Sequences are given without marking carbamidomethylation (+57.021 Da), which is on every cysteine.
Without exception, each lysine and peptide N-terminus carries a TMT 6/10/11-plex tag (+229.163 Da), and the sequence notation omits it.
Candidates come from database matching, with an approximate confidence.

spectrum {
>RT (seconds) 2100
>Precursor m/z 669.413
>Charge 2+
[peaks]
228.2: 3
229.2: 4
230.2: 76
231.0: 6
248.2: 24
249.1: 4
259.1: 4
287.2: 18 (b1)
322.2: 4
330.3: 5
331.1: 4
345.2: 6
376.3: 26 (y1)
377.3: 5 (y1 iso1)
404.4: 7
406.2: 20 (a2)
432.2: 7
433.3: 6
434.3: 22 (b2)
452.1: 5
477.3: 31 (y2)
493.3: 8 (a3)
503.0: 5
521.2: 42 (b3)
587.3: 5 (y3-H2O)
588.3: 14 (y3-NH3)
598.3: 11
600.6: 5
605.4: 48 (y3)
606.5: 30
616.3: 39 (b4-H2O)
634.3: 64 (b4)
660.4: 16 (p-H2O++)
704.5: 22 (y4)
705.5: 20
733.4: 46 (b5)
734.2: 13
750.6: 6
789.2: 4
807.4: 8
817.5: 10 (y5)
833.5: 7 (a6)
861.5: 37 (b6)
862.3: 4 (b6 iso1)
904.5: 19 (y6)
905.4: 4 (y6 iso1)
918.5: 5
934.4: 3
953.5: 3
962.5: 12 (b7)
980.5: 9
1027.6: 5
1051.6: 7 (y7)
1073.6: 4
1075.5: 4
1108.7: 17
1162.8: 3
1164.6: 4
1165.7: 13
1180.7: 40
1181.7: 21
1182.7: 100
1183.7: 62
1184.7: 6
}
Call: GFSLVQTK
Chance of being right: 0.99
Could also be: -
Modifications: only the fixed ones
Theoretical neutral mass: 1336.8120 Da
Intensity explained: 48%
Bond coverage: 7 of 7
Source protein: Protein XRP2 (Rp2, Q9EPK2)
Protein positions: 258-265
Taxon: Mus musculus
Observed mass: 1336.811 Da

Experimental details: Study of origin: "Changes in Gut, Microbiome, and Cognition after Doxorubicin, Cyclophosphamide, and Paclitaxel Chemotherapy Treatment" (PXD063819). The sample was prepared from Mus musculus. Protein cleavage by trypsin. The peptides were measured on Orbitrap Eclipse. Low-resolution MS/MS; allow 0.5 m/z on fragment masses.